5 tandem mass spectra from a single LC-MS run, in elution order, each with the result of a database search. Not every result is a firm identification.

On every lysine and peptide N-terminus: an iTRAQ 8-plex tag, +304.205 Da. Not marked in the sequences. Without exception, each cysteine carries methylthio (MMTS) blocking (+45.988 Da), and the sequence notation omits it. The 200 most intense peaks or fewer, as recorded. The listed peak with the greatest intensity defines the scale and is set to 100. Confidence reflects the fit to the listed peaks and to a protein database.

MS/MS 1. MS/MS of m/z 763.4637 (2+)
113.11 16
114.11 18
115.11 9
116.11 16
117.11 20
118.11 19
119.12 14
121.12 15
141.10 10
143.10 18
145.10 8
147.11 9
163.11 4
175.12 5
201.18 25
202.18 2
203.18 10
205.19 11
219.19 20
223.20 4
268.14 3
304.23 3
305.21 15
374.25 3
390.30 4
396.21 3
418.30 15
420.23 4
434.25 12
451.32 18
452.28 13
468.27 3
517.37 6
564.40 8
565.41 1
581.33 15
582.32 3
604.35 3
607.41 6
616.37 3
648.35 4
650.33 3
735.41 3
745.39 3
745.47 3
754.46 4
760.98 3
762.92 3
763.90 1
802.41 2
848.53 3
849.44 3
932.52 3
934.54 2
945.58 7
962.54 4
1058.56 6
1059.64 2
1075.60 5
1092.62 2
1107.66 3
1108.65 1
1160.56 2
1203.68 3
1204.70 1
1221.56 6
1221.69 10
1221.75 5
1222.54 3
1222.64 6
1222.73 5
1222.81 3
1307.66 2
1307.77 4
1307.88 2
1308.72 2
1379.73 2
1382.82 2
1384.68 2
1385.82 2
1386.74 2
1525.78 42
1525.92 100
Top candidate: LGENMILK
Assignment confidence: likely
Marked peaks: 1525.92 = prec; 117.11 = tag reporter; 118.11 = tag reporter; 451.32 = y1; 114.11 = tag reporter; 113.11 = tag reporter; 116.11 = tag reporter; 121.12 = tag reporter; 305.21 = tag ion; 418.30 = b1; 119.12 = tag reporter; 115.11 = tag reporter; 564.40 = y2; 1075.60 = b7; 390.30 = a1; 754.46 = prec-H2O 2+; 962.54 = b6; 604.35 = b3; 849.44 = b5; 1108.65 = y7

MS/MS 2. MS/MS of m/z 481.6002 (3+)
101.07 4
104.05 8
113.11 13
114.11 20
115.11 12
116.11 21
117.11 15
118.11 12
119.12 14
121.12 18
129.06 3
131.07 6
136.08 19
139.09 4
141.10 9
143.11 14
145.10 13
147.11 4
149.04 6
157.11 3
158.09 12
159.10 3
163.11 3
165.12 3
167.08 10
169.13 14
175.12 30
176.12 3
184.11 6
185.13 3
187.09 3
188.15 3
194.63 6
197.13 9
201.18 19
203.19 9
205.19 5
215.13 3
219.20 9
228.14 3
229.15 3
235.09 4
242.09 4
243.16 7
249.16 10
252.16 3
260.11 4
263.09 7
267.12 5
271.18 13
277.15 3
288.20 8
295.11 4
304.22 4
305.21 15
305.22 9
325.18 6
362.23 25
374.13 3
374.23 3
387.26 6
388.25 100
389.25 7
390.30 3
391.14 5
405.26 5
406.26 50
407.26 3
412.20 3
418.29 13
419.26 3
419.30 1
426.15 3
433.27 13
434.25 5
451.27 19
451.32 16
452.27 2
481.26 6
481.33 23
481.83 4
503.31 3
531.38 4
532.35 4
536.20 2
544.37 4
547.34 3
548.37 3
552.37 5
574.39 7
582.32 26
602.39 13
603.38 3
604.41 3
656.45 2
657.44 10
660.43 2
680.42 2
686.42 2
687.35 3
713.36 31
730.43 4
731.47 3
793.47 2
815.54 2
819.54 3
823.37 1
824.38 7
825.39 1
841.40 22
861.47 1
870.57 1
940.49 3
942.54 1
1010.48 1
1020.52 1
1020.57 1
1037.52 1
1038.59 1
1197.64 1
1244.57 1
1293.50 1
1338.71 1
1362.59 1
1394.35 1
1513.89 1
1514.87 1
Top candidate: TPVQMMYLR
Assignment confidence: confident
Theoretical neutral mass: 1441.7728 Da | Organism: Homo sapiens
Marked peaks: 406.26 = b1; 713.36 = y5; 175.12 = y1; 582.32 = y4; 841.40 = y6; 116.11 = tag reporter; 114.11 = tag reporter; 136.08 = imm. Y; 451.27 = y3; 121.12 = tag reporter; 305.21 = tag ion; 117.11 = tag reporter; 119.12 = tag reporter; 271.18 = y2-NH3; 113.11 = tag reporter; 602.39 = b3; 158.09 = y1-NH3; 118.11 = tag reporter; 115.11 = tag reporter; 288.20 = y2; 104.05 = imm. M; 824.38 = y6-NH3; 574.39 = a3; 730.43 = b4; 101.07 = imm. Q; 157.11 = y1-H2O; 426.15 = internal MMY; 503.31 = b2; 176.12 = y1 isotope; 940.49 = y7; 861.47 = b5; 1037.52 = y8; 1020.52 = y8-NH3

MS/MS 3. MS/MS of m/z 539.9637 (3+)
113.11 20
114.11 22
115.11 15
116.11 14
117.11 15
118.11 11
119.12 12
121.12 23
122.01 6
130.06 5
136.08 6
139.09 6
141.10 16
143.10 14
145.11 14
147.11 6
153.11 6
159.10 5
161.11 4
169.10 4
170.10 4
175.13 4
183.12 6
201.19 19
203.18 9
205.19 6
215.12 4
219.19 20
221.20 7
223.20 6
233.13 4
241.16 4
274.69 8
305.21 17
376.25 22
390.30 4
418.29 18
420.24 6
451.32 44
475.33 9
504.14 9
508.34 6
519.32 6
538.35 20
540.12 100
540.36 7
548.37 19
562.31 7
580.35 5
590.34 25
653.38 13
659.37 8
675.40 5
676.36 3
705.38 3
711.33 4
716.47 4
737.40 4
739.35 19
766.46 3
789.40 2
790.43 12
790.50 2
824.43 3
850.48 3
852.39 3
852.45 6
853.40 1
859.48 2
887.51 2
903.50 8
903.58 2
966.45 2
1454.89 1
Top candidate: AVDCLLDSK
Assignment confidence: confident
Theoretical neutral mass: 1616.8727 Da | Organism: Homo sapiens
Marked peaks: 451.32 = y1; 590.34 = b3; 121.12 = tag reporter; 376.25 = b1; 114.11 = tag reporter; 113.11 = tag reporter; 538.35 = y2; 739.35 = b4; 305.21 = tag ion; 117.11 = tag reporter; 115.11 = tag reporter; 116.11 = tag reporter; 653.38 = y3; 119.12 = tag reporter; 118.11 = tag reporter; 475.33 = b2; 766.46 = y4

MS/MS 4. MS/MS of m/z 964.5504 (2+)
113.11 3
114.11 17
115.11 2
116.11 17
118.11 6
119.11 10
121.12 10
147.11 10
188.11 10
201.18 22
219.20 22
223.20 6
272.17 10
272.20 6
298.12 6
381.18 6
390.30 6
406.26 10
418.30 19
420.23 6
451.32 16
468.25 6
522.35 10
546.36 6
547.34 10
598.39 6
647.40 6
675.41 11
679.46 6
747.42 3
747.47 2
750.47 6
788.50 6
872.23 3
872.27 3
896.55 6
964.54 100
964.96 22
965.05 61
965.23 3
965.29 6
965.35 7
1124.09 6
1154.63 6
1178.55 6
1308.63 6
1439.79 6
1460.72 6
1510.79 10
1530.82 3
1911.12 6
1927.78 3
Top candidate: LEQLFQDEVAK
Assignment confidence: confident
Theoretical neutral mass: 1927.0876 Da | Organism: Homo sapiens
Marked peaks: 418.30 = b1; 116.11 = tag reporter; 114.11 = tag reporter; 451.32 = y1; 675.41 = b3; 119.11 = tag reporter; 121.12 = tag reporter; 522.35 = y2; 547.34 = b2; 1510.79 = y10; 390.30 = a1; 647.40 = a3; 750.47 = y4; 788.50 = b4; 118.11 = tag reporter; 113.11 = tag reporter; 115.11 = tag reporter

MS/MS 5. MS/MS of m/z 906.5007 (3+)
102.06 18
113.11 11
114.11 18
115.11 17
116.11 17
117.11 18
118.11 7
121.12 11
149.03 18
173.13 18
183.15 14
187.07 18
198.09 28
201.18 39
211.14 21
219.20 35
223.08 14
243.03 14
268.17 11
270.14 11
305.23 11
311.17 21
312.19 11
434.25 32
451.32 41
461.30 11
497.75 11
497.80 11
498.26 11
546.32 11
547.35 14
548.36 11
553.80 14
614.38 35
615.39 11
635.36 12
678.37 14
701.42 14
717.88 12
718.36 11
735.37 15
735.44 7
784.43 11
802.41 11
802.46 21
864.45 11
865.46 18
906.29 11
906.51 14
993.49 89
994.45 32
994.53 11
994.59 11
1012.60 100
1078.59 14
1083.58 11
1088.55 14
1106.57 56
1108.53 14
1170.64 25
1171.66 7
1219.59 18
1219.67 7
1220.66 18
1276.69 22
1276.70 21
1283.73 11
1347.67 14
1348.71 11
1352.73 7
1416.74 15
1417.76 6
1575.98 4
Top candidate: ELMGEEILGASLSAPLTSYK
Assignment confidence: confident
Theoretical neutral mass: 2716.4818 Da | Organism: Homo sapiens
Marked peaks: 1012.60 = y6; 993.49 = b6; 1106.57 = b7; 451.32 = y1; 614.38 = y2; 434.25 = b1; 1276.69 = b9; 802.46 = y4; 117.11 = tag reporter; 114.11 = tag reporter; 102.06 = imm. E; 187.07 = internal GE; 115.11 = tag reporter; 116.11 = tag reporter; 1416.74 = b11-H2O; 701.42 = y3; 547.35 = b2; 678.37 = b3; 906.51 = prec 3+; 1088.55 = b7-H2O; 113.11 = tag reporter; 121.12 = tag reporter; 312.19 = internal PLT; 497.80 = y6-H2O 2+; 864.45 = b5; 994.59 = y6-H2O; 1283.73 = y9; 1219.67 = b8; 118.11 = tag reporter

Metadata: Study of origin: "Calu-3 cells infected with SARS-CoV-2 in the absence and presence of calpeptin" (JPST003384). Sample: Homo sapiens. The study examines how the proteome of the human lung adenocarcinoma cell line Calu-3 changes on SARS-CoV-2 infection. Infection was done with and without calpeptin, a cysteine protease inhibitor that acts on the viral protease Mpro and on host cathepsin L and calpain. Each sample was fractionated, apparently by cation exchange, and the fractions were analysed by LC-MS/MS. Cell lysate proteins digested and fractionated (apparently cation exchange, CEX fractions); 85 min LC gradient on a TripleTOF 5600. The peptides result from digestion with trypsin. Data were collected on TripleTOF 5600.